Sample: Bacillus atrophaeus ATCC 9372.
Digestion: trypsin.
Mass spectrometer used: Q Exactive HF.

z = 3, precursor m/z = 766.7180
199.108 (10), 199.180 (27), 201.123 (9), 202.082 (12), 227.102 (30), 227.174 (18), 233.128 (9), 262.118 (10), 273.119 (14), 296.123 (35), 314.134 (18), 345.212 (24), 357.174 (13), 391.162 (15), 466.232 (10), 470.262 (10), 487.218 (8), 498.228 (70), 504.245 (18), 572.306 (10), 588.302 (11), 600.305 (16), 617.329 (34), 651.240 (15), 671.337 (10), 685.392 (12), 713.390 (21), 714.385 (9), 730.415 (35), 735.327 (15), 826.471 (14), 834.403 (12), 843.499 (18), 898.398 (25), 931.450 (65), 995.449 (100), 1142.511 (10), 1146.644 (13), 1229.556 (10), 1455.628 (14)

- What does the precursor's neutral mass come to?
  Neutral mass = 3 × (m/z − 1.00728) = 2297.132 Da.

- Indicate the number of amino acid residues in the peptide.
  The peptide has 19 residues.

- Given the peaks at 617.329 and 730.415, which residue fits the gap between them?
  They sit 113.086 apart, and that matches leucine or isoleucine (L/I) (residue mass 113.084).

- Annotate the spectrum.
  345.21 = y3; 588.30 = y5; 735.33 = y6; 898.40 = y7; 995.45 = y8; 498.23 = y8²⁺; 1142.51 = y9; 1229.56 = y10; 1455.63 = y12; 227.17 = b2; 617.33 = b5; 730.42 = b6; 843.50 = b7; 671.34 = y6-CH4SO; 834.40 = y7-CH4SO; 931.45 = y8-CH4SO; 466.23 = y8-CH4SO²⁺; 600.31 = b5-NH3; 713.39 = b6-NH3; 826.47 = b7-NH3; 199.18 = a2; 199.11 = internal PT; 227.10 = internal PE; 262.12 = internal FN; 296.12 = internal PES-H2O; 314.13 = internal PES; 357.17 = internal NEI; 391.16 = internal FNE; 470.26 = internal NEIL; 504.25 = internal IFNE; 651.24 = internal PYM[Oxidation]NE

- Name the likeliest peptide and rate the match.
  LIFNEILPESFPYM[Oxidation]NEPTK
ID confidence: 0.99

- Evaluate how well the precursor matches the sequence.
  Calculated m/z: 766.7169; error: +1.4 ppm.

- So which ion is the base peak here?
  That peak, m/z 995.449, is y8: the last 8 residues (PYMNEPTK), charge 1+.

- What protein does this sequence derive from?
  DNA-directed RNA polymerase subunit beta' (rpoC, A0ABM5M3F4), residues 565 to 583.

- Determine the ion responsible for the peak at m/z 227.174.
  m/z 227.174 is due to b2, that is, the first 2 residues (LI), charge 1+.